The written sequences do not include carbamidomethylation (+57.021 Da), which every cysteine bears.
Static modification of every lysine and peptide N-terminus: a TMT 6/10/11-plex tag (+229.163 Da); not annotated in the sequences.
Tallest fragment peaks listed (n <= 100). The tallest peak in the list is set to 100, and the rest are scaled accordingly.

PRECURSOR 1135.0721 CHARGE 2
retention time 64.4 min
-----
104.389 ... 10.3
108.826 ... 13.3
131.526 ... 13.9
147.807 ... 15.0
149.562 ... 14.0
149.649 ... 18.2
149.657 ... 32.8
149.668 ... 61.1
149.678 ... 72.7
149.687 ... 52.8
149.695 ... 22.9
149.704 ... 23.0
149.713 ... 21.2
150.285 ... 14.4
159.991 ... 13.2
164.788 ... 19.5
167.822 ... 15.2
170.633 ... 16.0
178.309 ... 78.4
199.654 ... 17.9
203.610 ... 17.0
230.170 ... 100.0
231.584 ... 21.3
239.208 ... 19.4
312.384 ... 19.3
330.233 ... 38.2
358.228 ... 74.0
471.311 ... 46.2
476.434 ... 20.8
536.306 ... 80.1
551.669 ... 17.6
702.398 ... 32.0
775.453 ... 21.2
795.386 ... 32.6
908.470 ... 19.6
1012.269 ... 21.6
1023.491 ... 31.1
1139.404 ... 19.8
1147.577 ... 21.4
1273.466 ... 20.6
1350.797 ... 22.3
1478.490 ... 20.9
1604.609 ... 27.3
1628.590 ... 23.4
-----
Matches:
  QLSSGTTNEVDISGDCK (firm, 99%)
PTMs: only the fixed ones
Calculated monoisotopic mass: 2268.1309 Da
Error: -0.6 ppm
Bonds covered: 8 of 16
Source protein: Microsomal triglyceride transfer protein large subunit (Mttp, O08601)
Position in protein: 159-175
Precursor neutral mass: 2268.130 Da
Peak labels: intact tag = 230.170; a1 = 330.233; b1 = 358.228; b2 = 471.311; y2 = 536.306; b5 = 702.398; y5 = 795.386; y6 = 908.470; y7 = 1023.491; b9 = 1147.577

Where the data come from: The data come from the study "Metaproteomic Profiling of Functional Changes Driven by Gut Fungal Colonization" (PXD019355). The sample was taken from Mus musculus. The sample: material: jejunal tissue. Protease for the digest: trypsin. Fragmentation was carried out by HCD, with Orbitrap Fusion Lumos as the instrument.